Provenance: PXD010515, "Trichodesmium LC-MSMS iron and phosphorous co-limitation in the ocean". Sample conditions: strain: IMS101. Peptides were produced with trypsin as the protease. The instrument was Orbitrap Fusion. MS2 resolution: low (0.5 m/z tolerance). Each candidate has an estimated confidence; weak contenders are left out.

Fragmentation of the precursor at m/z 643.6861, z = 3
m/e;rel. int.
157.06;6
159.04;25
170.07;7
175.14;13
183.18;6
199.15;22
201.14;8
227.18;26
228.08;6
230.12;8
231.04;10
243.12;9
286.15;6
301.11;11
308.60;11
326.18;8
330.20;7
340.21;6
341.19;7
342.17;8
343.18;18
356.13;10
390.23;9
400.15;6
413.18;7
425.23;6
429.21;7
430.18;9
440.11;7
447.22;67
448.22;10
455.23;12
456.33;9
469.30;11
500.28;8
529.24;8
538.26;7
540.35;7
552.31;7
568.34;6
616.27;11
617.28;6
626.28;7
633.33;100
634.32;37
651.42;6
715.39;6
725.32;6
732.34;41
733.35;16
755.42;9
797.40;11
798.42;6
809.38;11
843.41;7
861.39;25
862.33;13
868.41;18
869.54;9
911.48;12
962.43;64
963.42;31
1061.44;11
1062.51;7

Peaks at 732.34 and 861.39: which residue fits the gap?
The difference is 129.05, which corresponds to glutamate (E), residue mass 129.04.

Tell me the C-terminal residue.
Arginine (R).

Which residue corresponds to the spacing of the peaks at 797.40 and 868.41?
The interval measures 71.01 and matches alanine (A), residue mass 71.04.

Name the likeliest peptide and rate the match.
LLLEVTQAVTEVWGSQR
Conf.: 0.99

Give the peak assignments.
* 633.33 = y5
* 447.22 = y4
* 962.43 = y8
* 732.34 = y6
* 634.32 = y5 iso1
* 963.42 = y8 iso1
* 227.18 = b2
* 861.39 = y7
* 159.04 = immonium W
* 199.15 = a2
* 868.41 = b8
* 733.35 = y6 iso1
* 862.33 = y7 iso1
* 175.14 = y1
* 616.27 = y5-NH3
* 1061.44 = y9
* 797.40 = b7
* 469.30 = b4
* 448.22 = y4 iso1
* 390.23 = y3
* 869.54 = b8 iso1
* 430.18 = y4-NH3
* 540.35 = a5
* 429.21 = y4-H2O
* 1062.51 = y9 iso1
* 651.42 = b6-H2O
* 715.39 = y6-NH3
* 568.34 = b5
* 798.42 = b7 iso1
* 340.21 = b3
* 286.15 = y2-NH3
* 157.06 = y1-H2O